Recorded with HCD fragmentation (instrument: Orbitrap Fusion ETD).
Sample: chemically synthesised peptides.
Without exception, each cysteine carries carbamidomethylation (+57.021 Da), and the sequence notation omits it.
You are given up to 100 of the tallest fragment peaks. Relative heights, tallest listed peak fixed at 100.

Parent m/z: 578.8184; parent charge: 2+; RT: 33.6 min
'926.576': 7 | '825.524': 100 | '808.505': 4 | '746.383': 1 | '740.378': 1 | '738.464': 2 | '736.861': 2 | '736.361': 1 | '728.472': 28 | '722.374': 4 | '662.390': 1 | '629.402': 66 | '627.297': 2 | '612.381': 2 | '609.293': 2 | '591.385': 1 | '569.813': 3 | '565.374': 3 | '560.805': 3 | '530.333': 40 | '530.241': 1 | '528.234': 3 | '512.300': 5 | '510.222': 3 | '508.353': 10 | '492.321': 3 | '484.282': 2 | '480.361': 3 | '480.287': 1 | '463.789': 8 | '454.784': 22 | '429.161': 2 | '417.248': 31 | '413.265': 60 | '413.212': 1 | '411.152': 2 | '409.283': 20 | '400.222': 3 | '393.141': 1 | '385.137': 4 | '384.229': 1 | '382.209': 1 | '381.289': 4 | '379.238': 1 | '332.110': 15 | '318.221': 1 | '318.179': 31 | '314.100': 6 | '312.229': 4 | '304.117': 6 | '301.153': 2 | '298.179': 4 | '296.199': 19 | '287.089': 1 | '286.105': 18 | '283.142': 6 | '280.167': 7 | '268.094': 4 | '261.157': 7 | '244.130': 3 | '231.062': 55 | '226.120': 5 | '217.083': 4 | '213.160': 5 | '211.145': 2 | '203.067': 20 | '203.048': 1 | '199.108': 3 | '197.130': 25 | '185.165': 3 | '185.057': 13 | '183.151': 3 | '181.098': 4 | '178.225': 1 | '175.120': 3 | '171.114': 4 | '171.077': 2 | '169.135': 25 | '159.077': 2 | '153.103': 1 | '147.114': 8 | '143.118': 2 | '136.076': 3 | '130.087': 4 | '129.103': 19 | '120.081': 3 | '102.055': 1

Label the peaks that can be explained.
y1 (147.114); y2 (261.157); y3 (318.179); y4 (417.248); y5 (530.333); y6 (629.402); y7 (728.472); y8 (825.524); y8 2+ (413.265); y9 (926.576); y9 2+ (463.789); b2 (231.062); b3 (332.110); b4 (429.161); b5 (528.234); b6 (627.297); y1-H2O (129.103); y1-NH3 (130.087); y2-NH3 (244.130); y3-NH3 (301.153); y4-NH3 (400.222); y6-NH3 (612.381); y9-H2O 2+ (454.784); y10-H2O 2+ (512.300); b3-H2O (314.100); b4-H2O (411.152); b5-H2O (510.222); b6-H2O (609.293); b7-H2O (722.374); a2 (203.067); a3 (304.117); precursor-H2O 2+ (569.813); int PV-CO (169.135); int TP-CO (171.114); int TP-H2O (181.098); int VL-CO (185.165); int PV (197.130); int TP (199.108); int VL (213.160); int DT (217.083); int TPV-H2O (280.167); int PVV (296.199); int TPV (298.179); int VVL (312.229); int LVGN (384.229); int PVVL (409.283); int DTPV (413.212); int PVVLV (508.353); int PVVLVG (565.374)

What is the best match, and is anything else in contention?
DDTPVVLVGNK [0.99]

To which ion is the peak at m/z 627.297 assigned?
m/z 627.297 is due to b6, that is, the first 6 residues (DDTPVV), charge 1+.